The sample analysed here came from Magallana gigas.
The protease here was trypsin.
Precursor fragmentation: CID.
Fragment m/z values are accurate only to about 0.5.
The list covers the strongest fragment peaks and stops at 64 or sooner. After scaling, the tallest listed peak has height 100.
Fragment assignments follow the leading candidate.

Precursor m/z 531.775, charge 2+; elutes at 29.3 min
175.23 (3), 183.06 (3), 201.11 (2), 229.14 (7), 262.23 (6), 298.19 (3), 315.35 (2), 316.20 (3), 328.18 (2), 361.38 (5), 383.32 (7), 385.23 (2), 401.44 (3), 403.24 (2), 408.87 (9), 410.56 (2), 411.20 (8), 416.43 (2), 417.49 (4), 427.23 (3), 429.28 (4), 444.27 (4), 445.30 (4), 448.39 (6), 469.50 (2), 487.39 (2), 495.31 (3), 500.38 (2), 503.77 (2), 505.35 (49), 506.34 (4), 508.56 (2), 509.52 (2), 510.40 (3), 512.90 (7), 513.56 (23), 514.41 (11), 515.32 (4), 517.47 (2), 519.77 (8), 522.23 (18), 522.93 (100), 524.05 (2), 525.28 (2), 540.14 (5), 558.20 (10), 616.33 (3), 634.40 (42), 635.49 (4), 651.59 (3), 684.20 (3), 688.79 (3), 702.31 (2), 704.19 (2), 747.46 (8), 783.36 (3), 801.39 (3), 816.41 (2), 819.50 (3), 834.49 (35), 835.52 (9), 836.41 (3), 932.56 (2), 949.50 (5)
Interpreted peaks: [(522.93, "precursor-18(2+)"), (505.35, "y5"), (634.40, "y6"), (834.49, "y8"), (558.20, "b5"), (835.52, "y8 iso1"), (408.87, "y8-18(2+)"), (747.46, "y7"), (411.20, "b4-18"), (229.14, "b2"), (262.23, "y2"), (448.39, "y4"), (361.38, "y3"), (949.50, "y9"), (635.49, "y6 iso1"), (506.34, "y5 iso1"), (429.28, "b4"), (316.20, "b3"), (298.19, "b3-18"), (616.33, "y6-18"), (801.39, "b8"), (783.36, "b8-18"), (175.23, "y1"), (932.56, "y9-17"), (201.11, "a2"), (702.31, "b7")]
Best hit: IDSLEGSVSR (99%)
Mods: none | Calculated mass: 1061.5353 Da | Cleavages seen: 9 of 9 | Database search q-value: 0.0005 | Protein: Paramyosin (CGI_10001653, K1QTC1) | Location: 228-237 | Taxon: Magallana gigas